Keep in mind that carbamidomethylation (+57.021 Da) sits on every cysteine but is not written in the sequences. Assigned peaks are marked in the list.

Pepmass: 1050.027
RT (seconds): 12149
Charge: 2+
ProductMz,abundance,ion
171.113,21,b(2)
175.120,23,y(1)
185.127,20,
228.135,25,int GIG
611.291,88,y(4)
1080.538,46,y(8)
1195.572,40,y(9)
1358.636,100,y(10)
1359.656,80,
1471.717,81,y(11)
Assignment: IGIGDATLYDQILDW[+15.9949]SFR [tentative]
Observed mass: 2098.039 Da

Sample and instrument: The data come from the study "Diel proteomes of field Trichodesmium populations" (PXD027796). The sample: organism: Trichodesmium; material: colonies of mixed morphology; setting: open ocean surface, subtropical Atlantic; extract: SDS protein extract, tryptic digest. Proteins were cut into peptides with trypsin. Spectra were acquired on Q Exactive HF.